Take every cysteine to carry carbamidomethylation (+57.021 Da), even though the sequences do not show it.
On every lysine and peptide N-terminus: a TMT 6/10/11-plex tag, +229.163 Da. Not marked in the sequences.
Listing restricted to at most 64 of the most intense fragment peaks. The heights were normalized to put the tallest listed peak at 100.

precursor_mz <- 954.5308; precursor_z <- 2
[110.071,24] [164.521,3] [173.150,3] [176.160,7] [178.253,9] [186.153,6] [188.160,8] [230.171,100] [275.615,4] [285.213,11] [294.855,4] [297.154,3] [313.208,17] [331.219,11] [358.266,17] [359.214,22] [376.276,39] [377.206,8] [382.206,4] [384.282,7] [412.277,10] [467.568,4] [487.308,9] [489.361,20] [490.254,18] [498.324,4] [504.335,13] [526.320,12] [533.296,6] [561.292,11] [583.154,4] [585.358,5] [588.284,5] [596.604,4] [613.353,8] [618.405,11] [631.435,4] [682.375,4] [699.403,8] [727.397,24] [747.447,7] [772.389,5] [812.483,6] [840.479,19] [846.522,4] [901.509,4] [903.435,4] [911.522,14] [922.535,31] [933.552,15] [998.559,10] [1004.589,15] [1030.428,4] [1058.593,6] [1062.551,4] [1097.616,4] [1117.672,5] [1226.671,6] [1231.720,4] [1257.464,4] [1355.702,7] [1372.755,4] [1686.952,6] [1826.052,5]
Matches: {"M[Oxidation]VNSNLASVEELK": 0.99}
Modifications: oxidation on M1
Molecular formula: C76[13C]8H144N18[15N]2O27S
Precursor mass error: +1.6 ppm
Explained intensity: 56%
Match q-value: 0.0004
Residues the ladder does not order: V2-S4
Annotated peaks:
[110.071,24](unknown) [164.521,3](unknown) [173.150,3](unknown) [176.160,7](unknown) [178.253,9](unknown) [186.153,6](unknown) [188.160,8](unknown) [230.171,100](cleaved tag) [275.615,4](unknown) [285.213,11](unknown) [294.855,4](unknown) [297.154,3](unknown) [313.208,17](unknown) [331.219,11](unknown) [358.266,17](y1-18) [359.214,22](unknown) [376.276,39](y1) [377.206,8](b1) [382.206,4](unknown) [384.282,7](unknown) [412.277,10](b2-64) [467.568,4](unknown) [487.308,9](unknown) [489.361,20](y2) [490.254,18](unknown) [498.324,4](unknown) [504.335,13](unknown) [526.320,12](b3-64) [533.296,6](unknown) [561.292,11](unknown) [583.154,4](unknown) [585.358,5](unknown) [588.284,5](unknown) [596.604,4](unknown) [613.353,8](b4-64) [618.405,11](y3) [631.435,4](unknown) [682.375,4](unknown) [699.403,8](unknown) [727.397,24](b5-64) [747.447,7](y4) [772.389,5](unknown) [812.483,6](unknown) [840.479,19](b6-64) [846.522,4](y5) [901.509,4](unknown) [903.435,4](unknown) [911.522,14](b7-64) [922.535,31](precursor-64^2) [933.552,15](y6) [998.559,10](unknown) [1004.589,15](y7) [1030.428,4](unknown) [1058.593,6](unknown) [1062.551,4](b8) [1097.616,4](b9-64) [1117.672,5](y8) [1226.671,6](b10-64) [1231.720,4](y9) [1257.464,4](unknown) [1355.702,7](b11-64) [1372.755,4](unknown) [1686.952,6](unknown) [1826.052,5](unknown)

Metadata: Taxon: Homo sapiens. Sample details: material: secretome (cell culture supernatant). The digesting enzyme was trypsin. These spectra were measured on Q Exactive.